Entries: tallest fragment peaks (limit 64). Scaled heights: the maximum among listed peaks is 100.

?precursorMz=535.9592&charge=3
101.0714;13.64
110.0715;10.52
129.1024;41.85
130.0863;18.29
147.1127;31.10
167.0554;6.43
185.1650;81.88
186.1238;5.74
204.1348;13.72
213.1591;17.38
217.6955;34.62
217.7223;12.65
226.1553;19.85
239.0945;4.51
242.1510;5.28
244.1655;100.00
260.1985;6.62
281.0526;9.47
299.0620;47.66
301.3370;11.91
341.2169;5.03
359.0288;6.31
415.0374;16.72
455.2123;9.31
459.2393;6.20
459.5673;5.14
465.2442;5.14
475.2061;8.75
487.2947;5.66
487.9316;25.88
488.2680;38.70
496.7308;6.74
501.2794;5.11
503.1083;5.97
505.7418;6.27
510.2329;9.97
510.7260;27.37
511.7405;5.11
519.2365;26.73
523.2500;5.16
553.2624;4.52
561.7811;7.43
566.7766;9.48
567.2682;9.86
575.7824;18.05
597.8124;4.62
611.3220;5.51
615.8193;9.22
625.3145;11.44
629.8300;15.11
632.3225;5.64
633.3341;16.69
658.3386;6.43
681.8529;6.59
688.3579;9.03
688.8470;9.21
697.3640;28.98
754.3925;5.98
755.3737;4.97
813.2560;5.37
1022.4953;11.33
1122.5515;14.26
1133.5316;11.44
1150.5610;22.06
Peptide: VIQAMNHRNNAIPK (90%)
Modified residues: none | Chemical formula: C68H116N24O19S | Monoisotopic mass: 1604.8569 Da | Share of listed intensity explained: 43% | Bond coverage: 6 of 13 | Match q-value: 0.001 | Protein match: DnaJ heat shock protein family (Hsp40) member C13 (Dnajc13, D4AFX7) | Protein positions: 2059-2072 | Species: Mus musculus | Measured neutral mass: 1604.856 Da | Order not fixed by the main ion series: V1-I2, M5-A11
Ion assignments:
147.1127 y1
244.1655 y2
597.8124 y10++
633.3341 y11++
697.3640 y12++
465.2442 y12+++
213.1591 b2
341.2169 b3
625.3145 b11++
681.8529 b12++
129.1024 y1-H2O
130.0863 y1-NH3
226.1553 y2-H2O
688.8470 y12-NH3++
185.1650 a2
101.0714 immonium Q
110.0715 immonium H

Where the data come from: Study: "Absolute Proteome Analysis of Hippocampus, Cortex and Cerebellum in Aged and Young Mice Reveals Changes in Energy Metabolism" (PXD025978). The sample derives from Mus musculus. Sample conditions: strain: C57BL/10J; extract: SDS lysate, MED FASP LysC and trypsin digest. Protease used: trypsin. Spectra from Q Exactive HF, fragmentation method HCD.